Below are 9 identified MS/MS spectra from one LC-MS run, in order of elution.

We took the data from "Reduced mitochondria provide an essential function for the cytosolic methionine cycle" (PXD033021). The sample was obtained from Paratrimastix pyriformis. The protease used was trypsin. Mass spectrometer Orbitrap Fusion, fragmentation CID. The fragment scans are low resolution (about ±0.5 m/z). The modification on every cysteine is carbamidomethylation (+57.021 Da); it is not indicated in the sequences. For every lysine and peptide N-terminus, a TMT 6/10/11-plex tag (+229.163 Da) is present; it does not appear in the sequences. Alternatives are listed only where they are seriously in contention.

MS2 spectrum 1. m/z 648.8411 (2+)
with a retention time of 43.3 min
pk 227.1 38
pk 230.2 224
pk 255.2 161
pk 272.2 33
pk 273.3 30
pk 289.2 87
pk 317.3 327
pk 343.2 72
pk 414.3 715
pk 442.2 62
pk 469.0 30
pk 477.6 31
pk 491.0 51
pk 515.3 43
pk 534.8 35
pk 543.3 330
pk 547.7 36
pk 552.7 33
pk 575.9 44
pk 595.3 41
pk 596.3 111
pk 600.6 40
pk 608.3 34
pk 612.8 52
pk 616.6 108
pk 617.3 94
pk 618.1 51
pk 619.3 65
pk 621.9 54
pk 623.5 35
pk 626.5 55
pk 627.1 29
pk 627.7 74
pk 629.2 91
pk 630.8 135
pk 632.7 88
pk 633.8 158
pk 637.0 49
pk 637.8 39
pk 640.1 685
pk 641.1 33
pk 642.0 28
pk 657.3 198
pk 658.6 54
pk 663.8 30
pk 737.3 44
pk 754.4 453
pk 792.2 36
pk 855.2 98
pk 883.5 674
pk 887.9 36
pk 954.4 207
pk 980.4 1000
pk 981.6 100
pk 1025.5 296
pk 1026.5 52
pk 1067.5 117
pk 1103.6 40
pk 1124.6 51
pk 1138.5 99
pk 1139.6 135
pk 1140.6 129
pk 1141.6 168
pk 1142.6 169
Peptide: SPENPEAAPR
Probability correct: 99%
Modifications: only the fixed ones
Calculated mass: 1295.6673 Da
Backbone bonds with an ion: 6 of 9
Identified fragments: 272.2 y2, 343.2 y3, 754.4 y7, 883.5 y8, 980.4 y9, 491.0 y9++, 317.3 b1, 657.3 b4, 954.4 b7, 1025.5 b8, 255.2 y2-NH3, 623.5 y6-NH3, 289.2 a1, 515.3 a3, 414.3 y4 or b2, 543.3 y5 or b3, 640.1 parent-H2O++, 981.6 y9 isotope, 1026.5 b8 isotope

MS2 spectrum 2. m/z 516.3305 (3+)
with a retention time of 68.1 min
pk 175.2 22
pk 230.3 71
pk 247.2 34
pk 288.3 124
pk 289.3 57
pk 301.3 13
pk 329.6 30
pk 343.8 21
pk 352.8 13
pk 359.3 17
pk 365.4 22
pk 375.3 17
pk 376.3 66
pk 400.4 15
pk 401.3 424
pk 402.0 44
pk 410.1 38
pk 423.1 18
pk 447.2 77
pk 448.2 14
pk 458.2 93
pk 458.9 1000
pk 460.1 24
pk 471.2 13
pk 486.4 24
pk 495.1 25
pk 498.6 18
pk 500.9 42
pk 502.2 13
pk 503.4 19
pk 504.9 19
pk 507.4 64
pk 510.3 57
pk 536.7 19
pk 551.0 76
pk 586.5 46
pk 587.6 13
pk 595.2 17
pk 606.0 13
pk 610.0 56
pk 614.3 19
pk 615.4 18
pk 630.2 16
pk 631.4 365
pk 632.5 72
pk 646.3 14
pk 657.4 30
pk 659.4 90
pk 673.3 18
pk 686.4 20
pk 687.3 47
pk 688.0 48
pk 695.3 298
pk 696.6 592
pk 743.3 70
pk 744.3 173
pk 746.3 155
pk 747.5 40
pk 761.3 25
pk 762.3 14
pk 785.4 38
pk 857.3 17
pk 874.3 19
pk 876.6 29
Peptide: VKDDLAAK
Probability correct: 98%
Modifications: only the fixed ones
Calculated mass: 1545.9699 Da
Backbone bonds with an ion: 6 of 7
Identified fragments: 376.3 y1, 447.2 y2, 631.4 y4, 746.3 y5, 610.0 y7++, 343.8 b2++, 401.3 b3++, 458.9 b4++, 551.0 b6++, 586.5 b7++, 448.2 y2 isotope, 632.5 y4 isotope, 747.5 y5 isotope

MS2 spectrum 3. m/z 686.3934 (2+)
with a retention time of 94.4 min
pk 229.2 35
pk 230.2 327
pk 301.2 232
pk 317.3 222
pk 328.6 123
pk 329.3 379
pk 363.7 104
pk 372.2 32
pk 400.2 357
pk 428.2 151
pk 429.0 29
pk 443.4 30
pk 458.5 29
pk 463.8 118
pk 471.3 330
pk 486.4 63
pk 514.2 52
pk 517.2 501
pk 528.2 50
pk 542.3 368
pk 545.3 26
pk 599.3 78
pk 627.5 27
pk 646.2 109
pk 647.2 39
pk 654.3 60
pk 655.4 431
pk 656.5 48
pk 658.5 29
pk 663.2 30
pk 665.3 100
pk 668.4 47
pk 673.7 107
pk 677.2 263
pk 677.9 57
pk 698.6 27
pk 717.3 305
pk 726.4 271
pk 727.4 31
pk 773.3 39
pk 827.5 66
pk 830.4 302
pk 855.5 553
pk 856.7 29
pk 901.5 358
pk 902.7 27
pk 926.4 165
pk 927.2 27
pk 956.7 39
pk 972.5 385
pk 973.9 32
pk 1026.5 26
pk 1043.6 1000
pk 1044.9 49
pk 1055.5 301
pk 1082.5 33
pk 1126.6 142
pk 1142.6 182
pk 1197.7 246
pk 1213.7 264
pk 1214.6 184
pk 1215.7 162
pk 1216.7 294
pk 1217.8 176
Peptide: VAAALAEAEAAR
Probability correct: 99%
Modifications: only the fixed ones
Calculated mass: 1370.7721 Da
Backbone bonds with an ion: 11 of 11
Identified fragments: 317.3 y3, 517.2 y5, 646.2 y6, 717.3 y7, 830.4 y8, 901.5 y9, 972.5 y10, 1043.6 y11, 329.3 b1, 400.2 b2, 471.3 b3, 542.3 b4, 655.4 b5, 726.4 b6, 855.5 b7, 926.4 b8, 1055.5 b9, 1126.6 b10, 1197.7 b11, 229.2 y2-NH3, 428.2 y4-H2O, 1026.5 y11-NH3, 301.2 a1, 372.2 a2, 443.4 a3, 514.2 a4, 627.5 a5, 827.5 a7, 677.2 parent-H2O++, 429.0 y4-H2O isotope, 647.2 y6 isotope, 656.5 b5 isotope, 727.4 b6 isotope, 927.2 b8 isotope

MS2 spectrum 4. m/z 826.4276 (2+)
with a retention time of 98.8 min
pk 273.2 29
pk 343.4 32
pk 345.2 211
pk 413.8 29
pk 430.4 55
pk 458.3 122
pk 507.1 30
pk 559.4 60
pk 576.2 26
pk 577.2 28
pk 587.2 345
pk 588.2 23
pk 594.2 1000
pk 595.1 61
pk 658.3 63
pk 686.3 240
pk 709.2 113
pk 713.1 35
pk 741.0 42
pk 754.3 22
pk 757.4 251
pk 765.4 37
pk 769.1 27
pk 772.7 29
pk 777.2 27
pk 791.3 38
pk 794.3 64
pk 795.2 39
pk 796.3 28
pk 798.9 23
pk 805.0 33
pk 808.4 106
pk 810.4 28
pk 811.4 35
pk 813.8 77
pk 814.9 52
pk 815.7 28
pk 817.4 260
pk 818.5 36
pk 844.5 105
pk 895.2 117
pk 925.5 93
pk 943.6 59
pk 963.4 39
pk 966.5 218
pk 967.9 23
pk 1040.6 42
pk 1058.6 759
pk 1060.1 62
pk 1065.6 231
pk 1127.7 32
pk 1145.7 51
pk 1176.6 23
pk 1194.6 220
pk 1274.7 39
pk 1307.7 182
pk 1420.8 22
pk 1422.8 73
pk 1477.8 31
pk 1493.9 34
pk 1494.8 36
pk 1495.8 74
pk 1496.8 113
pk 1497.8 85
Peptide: DIEVASVDSFQGR
Probability correct: 99%
Modifications: only the fixed ones
Calculated mass: 1650.8416 Da
Backbone bonds with an ion: 11 of 12
Identified fragments: 507.1 y4, 594.2 y5, 709.2 y6, 808.4 y7, 895.2 y8, 966.5 y9, 1065.6 y10, 1194.6 y11, 1307.7 y12, 345.2 b1, 458.3 b2, 587.2 b3, 686.3 b4, 757.4 b5, 844.5 b6, 943.6 b7, 1058.6 b8, 1145.7 b9, 1420.8 b11, 1477.8 b12, 577.2 y5-NH3, 1176.6 y11-H2O, 925.5 b7-H2O, 1040.6 b8-H2O, 1127.7 b9-H2O, 1274.7 b10-H2O, 430.4 a2, 559.4 a3, 658.3 a4, 817.4 parent-H2O++, 588.2 b3 isotope, 595.1 y5 isotope

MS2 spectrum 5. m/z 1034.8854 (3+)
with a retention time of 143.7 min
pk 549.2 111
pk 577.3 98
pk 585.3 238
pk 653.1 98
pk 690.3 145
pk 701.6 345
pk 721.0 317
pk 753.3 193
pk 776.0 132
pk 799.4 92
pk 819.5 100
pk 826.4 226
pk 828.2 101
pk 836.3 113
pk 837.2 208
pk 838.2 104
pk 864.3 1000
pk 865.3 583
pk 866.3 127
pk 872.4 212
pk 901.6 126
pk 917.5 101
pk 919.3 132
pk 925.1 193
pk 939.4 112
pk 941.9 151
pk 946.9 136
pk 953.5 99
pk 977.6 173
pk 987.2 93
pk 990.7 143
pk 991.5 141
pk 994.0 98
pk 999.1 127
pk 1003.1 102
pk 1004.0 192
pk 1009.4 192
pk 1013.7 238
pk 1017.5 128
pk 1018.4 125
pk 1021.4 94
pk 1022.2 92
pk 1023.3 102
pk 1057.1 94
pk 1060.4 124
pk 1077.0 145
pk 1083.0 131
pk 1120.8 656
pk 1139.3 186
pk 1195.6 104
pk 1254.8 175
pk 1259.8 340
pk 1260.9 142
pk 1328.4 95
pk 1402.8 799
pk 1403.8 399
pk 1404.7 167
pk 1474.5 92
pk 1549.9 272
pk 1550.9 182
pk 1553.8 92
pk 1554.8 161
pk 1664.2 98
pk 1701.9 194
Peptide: GSFSAGQPPPVWLFPGGDHILQPDVVR
Probability correct: 90%
Modifications: only the fixed ones
Calculated mass: 3101.6290 Da
Backbone bonds with an ion: 10 of 26
Identified fragments: 585.3 y5, 826.4 y7, 1402.8 y13, 701.6 y13++, 1549.9 y14, 925.1 y16++, 1023.3 y18++, 864.3 b7, 1254.8 b11, 721.0 b12++, 1553.8 b13, 1083.0 b19++, 1139.3 b20++, 1195.6 b21++, 1259.8 b22++, 865.3 b7 isotope, 1403.8 y13 isotope, 1550.9 y14 isotope

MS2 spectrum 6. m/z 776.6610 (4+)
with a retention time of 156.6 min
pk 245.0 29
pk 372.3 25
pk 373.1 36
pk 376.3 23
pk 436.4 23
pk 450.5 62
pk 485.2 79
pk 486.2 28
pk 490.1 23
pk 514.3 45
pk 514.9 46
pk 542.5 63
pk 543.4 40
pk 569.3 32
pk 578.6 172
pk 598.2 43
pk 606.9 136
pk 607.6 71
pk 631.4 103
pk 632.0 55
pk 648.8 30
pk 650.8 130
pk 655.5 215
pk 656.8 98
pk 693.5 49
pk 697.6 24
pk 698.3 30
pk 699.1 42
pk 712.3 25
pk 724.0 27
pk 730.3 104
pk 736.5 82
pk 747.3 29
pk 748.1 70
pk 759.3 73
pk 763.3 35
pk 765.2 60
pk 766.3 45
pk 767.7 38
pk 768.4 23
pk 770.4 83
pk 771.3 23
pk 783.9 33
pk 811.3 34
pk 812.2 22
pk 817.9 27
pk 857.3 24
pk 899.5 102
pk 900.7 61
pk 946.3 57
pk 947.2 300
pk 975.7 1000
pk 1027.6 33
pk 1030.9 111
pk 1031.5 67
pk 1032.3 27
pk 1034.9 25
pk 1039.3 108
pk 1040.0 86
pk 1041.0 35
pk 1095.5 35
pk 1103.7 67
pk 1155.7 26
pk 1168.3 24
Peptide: AALGLDEQQGPDWVVQALGDPAFLAHR
Probability correct: 99%
Modifications: only the fixed ones
Calculated mass: 3102.6090 Da
Backbone bonds with an ion: 9 of 26
Identified fragments: 631.4 y17+++, 650.8 y18+++, 1039.3 y19++, 372.3 b2, 485.2 b3, 542.5 b4, 655.5 b5, 770.4 b6, 899.5 b7, 1027.6 b8, 1155.7 b9, 578.6 b9++, 606.9 b10++, 486.2 b3 isotope, 771.3 b6 isotope, 900.7 b7 isotope

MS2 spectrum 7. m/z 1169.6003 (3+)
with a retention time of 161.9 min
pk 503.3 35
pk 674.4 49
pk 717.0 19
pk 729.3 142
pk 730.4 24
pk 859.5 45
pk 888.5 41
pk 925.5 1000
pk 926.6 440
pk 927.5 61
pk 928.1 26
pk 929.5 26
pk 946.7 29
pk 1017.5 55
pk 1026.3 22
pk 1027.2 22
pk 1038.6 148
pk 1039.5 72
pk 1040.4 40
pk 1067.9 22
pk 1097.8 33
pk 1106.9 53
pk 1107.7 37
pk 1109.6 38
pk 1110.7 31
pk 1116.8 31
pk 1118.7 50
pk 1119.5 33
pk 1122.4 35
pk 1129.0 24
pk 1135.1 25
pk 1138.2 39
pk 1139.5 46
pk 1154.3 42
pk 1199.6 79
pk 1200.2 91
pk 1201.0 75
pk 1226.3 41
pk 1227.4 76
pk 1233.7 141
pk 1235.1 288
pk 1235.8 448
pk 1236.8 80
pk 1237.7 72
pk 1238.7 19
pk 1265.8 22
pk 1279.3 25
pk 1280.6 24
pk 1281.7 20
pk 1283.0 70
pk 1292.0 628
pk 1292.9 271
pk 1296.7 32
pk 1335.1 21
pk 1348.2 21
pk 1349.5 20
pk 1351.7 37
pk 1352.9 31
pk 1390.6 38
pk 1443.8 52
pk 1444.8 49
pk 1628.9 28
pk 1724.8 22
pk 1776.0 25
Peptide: APYINASATDPLGQFCLYDAAIPVPEGATVR
Probability correct: 90%
Modifications: only the fixed ones
Calculated mass: 3505.7754 Da
Backbone bonds with an ion: 14 of 30
Identified fragments: 503.3 y5, 729.3 y7, 925.5 y9, 1038.6 y10, 1109.6 y11, 674.4 b4, 859.5 b6, 946.7 b7, 1017.5 b8, 1118.7 b9, 1233.7 b10, 1443.8 b12, 1628.9 b14, 1776.0 b15, 888.5 b15++, 1199.6 b20++, 1235.1 b21++, 1292.0 b22++, 929.5 b7-NH3, 730.4 y7 isotope, 926.6 y9 isotope, 1039.5 y10 isotope, 1110.7 y11 isotope, 1119.5 b9 isotope, 1444.8 b12 isotope

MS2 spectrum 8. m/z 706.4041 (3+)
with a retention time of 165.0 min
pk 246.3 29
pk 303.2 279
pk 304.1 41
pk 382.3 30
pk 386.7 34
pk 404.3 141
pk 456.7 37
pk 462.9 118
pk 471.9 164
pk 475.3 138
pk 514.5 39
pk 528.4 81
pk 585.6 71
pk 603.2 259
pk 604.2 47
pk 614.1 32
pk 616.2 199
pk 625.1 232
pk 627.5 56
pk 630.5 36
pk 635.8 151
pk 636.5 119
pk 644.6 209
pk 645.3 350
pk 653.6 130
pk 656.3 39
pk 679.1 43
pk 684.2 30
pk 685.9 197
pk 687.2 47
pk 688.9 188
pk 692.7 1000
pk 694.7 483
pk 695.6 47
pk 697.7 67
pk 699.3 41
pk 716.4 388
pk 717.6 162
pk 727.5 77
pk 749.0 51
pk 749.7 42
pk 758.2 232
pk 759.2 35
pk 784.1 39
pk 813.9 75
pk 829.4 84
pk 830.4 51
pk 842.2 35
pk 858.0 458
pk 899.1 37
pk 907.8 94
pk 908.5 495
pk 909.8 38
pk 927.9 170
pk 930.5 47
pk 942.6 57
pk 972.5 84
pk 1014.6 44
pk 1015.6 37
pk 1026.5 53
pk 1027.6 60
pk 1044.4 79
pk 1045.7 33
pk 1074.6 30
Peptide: LTVLANTMNTIIQATGAR
Probability correct: 99%
Modifications: only the fixed ones
Calculated mass: 2116.1877 Da
Backbone bonds with an ion: 11 of 17
Identified fragments: 246.3 y2, 303.2 y3, 404.3 y4, 475.3 y5, 603.2 y6, 716.4 y7, 829.4 y8, 930.5 y9, 727.5 b5, 942.6 b7, 471.9 b7++, 645.3 b10++, 758.2 b12++, 907.8 b15++, 972.5 b17++, 699.3 y7-NH3, 635.8 b10-H2O++, 692.7 b11-H2O++, 604.2 y6 isotope, 830.4 y8 isotope

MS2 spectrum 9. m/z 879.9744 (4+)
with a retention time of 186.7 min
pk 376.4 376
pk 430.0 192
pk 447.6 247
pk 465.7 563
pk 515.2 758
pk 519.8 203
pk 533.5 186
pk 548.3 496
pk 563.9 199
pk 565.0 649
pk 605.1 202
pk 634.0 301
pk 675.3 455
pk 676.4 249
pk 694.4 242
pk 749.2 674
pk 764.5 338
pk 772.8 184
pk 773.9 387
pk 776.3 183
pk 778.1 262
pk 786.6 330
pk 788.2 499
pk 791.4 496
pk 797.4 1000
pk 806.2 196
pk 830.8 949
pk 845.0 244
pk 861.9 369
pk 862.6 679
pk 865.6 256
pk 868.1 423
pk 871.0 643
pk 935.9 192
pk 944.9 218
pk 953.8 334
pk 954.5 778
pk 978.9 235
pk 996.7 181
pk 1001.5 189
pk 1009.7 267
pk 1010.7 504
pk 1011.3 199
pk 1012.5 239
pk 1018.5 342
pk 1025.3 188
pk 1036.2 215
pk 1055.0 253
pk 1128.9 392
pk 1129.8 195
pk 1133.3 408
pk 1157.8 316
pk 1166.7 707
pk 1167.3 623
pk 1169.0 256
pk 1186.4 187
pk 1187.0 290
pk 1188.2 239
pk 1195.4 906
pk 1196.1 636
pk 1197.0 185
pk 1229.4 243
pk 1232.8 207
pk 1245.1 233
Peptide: GAMGEIAAVVGPQSLGDLQGALATAFDQATAK
Probability correct: 90%
Modifications: only the fixed ones
Calculated mass: 3515.8700 Da
Backbone bonds with an ion: 14 of 31
Identified fragments: 376.4 y1, 548.3 y3, 862.6 y6, 1009.7 y7, 868.1 y15++, 953.8 y17++, 1010.7 y18++, 1166.7 y21++, 1195.4 y22++, 1245.1 y23++, 675.3 b5, 1012.5 b19++, 1133.3 b22++, 1169.0 b23++, 1186.4 y22-H2O++, 1001.5 a9 or y18-H2O++, 676.4 b5 isotope